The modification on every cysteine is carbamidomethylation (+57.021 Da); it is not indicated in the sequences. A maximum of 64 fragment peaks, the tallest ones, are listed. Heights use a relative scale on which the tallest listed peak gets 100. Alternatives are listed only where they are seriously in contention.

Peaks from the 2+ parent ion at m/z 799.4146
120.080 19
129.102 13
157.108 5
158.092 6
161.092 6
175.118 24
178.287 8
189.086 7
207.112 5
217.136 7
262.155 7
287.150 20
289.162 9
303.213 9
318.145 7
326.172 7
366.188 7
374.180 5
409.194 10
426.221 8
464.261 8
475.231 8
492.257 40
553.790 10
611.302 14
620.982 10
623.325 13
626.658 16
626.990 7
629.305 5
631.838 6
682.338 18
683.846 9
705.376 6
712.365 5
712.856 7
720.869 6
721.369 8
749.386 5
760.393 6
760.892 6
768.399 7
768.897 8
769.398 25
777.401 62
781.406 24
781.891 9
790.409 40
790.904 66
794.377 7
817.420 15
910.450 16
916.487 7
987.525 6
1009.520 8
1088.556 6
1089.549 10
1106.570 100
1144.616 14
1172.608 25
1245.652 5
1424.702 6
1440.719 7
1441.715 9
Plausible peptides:
#1 TSFRPVEVAGQHGGR, probability 99%
Modifications: none; Chemical formula: C68H108N24O21; Calculated monoisotopic mass: 1596.8121 Da; Protein: Protein CASC3 (Casc3, Q8K3W3); Residues: 321-335; Precursor neutral mass: 1596.815 Da
Annotated peaks:
120.080 19 immonium F
129.102 13 ?
157.108 5 y1-18
158.092 6 y1-17
161.092 6 a2
175.118 24 y1
178.287 8 ?
189.086 7 b2
207.112 5 ?
217.136 7 ?
262.155 7 ?
287.150 20 ?
289.162 9 y3
303.213 9 ?
318.145 7 b3-18
326.172 7 internal PVE
366.188 7 ?
374.180 5 ?
409.194 10 y4-17
426.221 8 y4
464.261 8 a4
475.231 8 b4-17
492.257 40 b4
553.790 10 y11^2
611.302 14 y6
620.982 10 ?
623.325 13 y12-17^2
626.658 16 ?
626.990 7 ?
629.305 5 ?
631.838 6 y12^2
682.338 18 y7
683.846 9 b13^2
705.376 6 y13^2
712.365 5 b14^2
712.856 7 ?
720.869 6 ?
721.369 8 ?
749.386 5 ?
760.393 6 ?
760.892 6 ?
768.399 7 ?
768.897 8 ?
769.398 25 ?
777.401 62 ?
781.406 24 y8
781.891 9 ?
790.409 40 precursor-18^2
790.904 66 precursor-17^2
794.377 7 ?
817.420 15 b7
910.450 16 y9
916.487 7 b8
987.525 6 b9
1009.520 8 y10
1088.556 6 y11-18
1089.549 10 y11-17
1106.570 100 y11
1144.616 14 a11
1172.608 25 b11
1245.652 5 y12-17
1424.702 6 ?
1440.719 7 ?
1441.715 9 ?

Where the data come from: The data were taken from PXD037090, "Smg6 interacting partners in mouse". Sample origin: Mus musculus. The digest was prepared with trypsin. For these measurements the instrument was LTQ Orbitrap Elite and fragmentation was done by HCD.